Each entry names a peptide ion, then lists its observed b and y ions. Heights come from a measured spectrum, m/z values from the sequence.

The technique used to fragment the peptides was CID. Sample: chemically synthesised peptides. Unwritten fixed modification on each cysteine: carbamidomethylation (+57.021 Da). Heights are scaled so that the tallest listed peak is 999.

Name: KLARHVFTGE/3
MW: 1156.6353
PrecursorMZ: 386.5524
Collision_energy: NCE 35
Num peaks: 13
148.060 130 y1
205.082 70 y2
303.695 40 b5^2+
306.130 40 y3
313.223 20 b3
345.166 20 y6^2+
353.230 100 b6^2+
426.764 250 b7^2+
453.198 20 y4
469.325 130 b4
477.288 430 b8^2+
505.798 999 b9^2+
515.277 60 y9^2+

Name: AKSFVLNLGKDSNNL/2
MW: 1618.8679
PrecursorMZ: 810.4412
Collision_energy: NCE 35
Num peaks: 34
360.188 20 y3
430.727 20 y8^2+
434.240 30 b4
437.263 20 b8^2+
447.220 30 y4
487.749 20 y9^2+
529.821 30 b10^2+
533.308 110 b5
544.291 20 y10^2+
562.247 30 y5
587.335 40 b11^2+
593.825 30 y11^2+
630.851 70 b12^2+
646.392 170 b6
667.359 90 y12^2+
687.872 270 b13^2+
690.342 130 y6
710.875 80 y13^2+
744.894 999 b14^2+
747.363 370 y7
760.435 210 b7
774.923 140 y14^2+
860.447 190 y8
873.519 260 b8
930.541 100 b9
974.490 270 y9
1058.636 110 b10
1087.574 270 y10
1173.663 100 b11
1186.643 80 y11
1260.695 70 b12
1333.711 40 y12
1374.738 70 b13
1420.743 90 y13

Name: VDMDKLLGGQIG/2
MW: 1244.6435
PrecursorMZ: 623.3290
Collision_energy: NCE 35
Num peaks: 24
189.123 30 y2
215.103 30 b2
317.182 20 y3
346.143 20 b3
374.203 90 y4
431.225 290 y5
461.170 50 b4
465.242 20 b9^2+
516.281 230 y10^2+
529.271 330 b10^2+
544.309 180 y6
573.795 70 y11^2+
585.813 739 b11^2+
589.265 110 b5
657.393 60 y7
702.349 180 b6
785.488 60 y8
815.433 999 b7
872.455 250 b8
900.515 80 y9
929.476 70 b9
1031.555 110 y10
1057.535 420 b10
1146.582 20 y11

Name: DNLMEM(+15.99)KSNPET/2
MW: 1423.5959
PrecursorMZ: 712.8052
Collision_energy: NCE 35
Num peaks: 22
230.077 60 b2
343.161 130 b3
346.161 420 y3
460.204 50 y4
474.202 70 b4
540.228 20 b9^2+
541.728 20 y9^2+
547.236 20 y5
588.755 80 b10^2+
598.270 140 y10^2+
603.244 70 b5
653.276 659 b11^2+
655.292 50 y11^2+
675.331 90 y6
750.280 70 b6
822.366 120 y7
878.375 50 b7
951.409 240 y8
965.407 90 b8
1079.450 999 b9
1082.449 170 y9
1195.533 20 y10

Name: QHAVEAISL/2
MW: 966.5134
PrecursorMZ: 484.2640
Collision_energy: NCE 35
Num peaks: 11
219.134 639 y2
332.218 60 y3
375.201 110 b7^2+
403.255 30 y4
418.717 490 b8^2+
436.230 30 b4
532.298 30 y5
565.273 40 b5
636.310 120 b6
749.394 999 b7
836.426 120 b8

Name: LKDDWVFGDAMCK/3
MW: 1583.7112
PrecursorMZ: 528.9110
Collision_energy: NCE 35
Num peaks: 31
219.596 20 y3^2+
242.186 40 b2
255.114 10 y4^2+
307.143 50 y2
312.628 40 y5^2+
329.663 20 b5^2+
341.138 100 y6^2+
357.213 40 b3
379.198 250 b6^2+
414.673 999 y7^2+
438.184 290 y3
452.732 380 b7^2+
464.207 120 y8^2+
472.240 100 b4
481.243 130 b8^2+
509.221 140 y4
538.756 40 b9^2+
557.246 30 y9^2+
574.275 120 b10^2+
614.760 30 y10^2+
624.248 180 y5
639.795 50 b11^2+
658.320 150 b5
672.273 40 y11^2+
681.269 559 y6
719.810 80 b12^2+
736.321 20 y12^2+
757.388 549 b6
828.338 490 y7
904.456 70 b7
961.478 10 b8

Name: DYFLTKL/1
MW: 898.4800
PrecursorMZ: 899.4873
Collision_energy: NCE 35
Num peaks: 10
260.197 40 y2
279.098 140 b2
361.245 180 y3
426.166 789 b3
474.329 110 y4
539.250 460 b4
621.397 260 y5
640.298 999 b5
768.393 180 b6
784.460 589 y6

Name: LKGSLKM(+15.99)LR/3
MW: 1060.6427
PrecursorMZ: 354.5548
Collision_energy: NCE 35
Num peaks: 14
242.186 50 b2
282.170 20 y4^2+
288.203 20 y2
314.213 20 b6^2+
338.712 40 y5^2+
382.228 10 y6^2+
386.240 10 b4
410.739 999 y7^2+
435.238 90 y3
444.273 20 b8^2+
474.787 390 y8^2+
499.324 20 b5
563.333 40 y4
627.419 10 b6

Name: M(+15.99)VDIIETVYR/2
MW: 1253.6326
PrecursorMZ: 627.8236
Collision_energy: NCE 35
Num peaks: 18
247.111 210 b2
338.182 240 y2
362.138 390 b3
437.251 140 y3
447.258 290 y7^2+
475.222 480 b4
538.298 360 y4
554.306 30 y9^2+
588.306 310 b5
667.341 729 y5
717.349 110 b6
780.425 999 y6
818.396 70 b7
893.509 280 y7
917.465 70 b8
1008.536 659 y8
1080.528 40 b9
1107.604 30 y9

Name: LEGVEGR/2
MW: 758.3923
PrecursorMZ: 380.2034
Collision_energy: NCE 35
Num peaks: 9
232.140 40 y2
243.134 480 b2
300.155 30 b3
361.183 130 y3
399.224 50 b4
460.251 20 y4
517.273 999 y5
528.266 10 b5
646.315 80 y6

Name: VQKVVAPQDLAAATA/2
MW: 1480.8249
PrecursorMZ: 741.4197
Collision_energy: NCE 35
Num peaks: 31
228.134 20 b2
262.140 10 y3
333.177 20 y4
356.229 50 b3
404.214 20 y5
455.298 120 b4
483.274 50 b9^2+
517.298 50 y6
539.816 20 b10^2+
554.366 539 b5
575.335 60 b11^2+
610.854 210 b12^2+
625.403 999 b6
627.856 40 y13^2+
632.325 160 y7
646.372 450 b13^2+
691.886 70 y14^2+
696.896 629 b14^2+
722.456 50 b7
760.384 10 y8
850.515 60 b8
857.436 959 y9
928.473 659 y10
965.541 100 b9
1027.542 70 y11
1078.625 120 b10
1126.610 50 y12
1149.663 210 b11
1220.700 130 b12
1254.705 60 y13
1291.737 100 b13

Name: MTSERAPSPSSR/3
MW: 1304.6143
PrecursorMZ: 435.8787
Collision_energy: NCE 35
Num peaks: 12
223.622 20 y4^2+
233.095 110 b2
315.664 40 y6^2+
338.658 10 b6^2+
429.233 20 y8^2+
446.236 50 y4
493.754 50 y9^2+
533.268 10 y5
537.270 999 y10^2+
587.794 350 y11^2+
630.321 20 y6
676.308 20 b6

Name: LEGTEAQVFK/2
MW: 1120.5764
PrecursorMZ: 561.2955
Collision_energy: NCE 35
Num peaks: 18
243.134 320 b2
294.181 90 y2
300.155 30 b3
393.250 50 y3
401.203 40 b4
440.232 10 y8^2+
504.753 30 y9^2+
521.308 70 y4
530.246 50 b5
592.345 130 y5
601.283 20 b6
721.388 160 y6
729.341 20 b7
822.436 50 y7
828.410 50 b8
879.457 999 y8
975.478 40 b9
1008.500 50 y9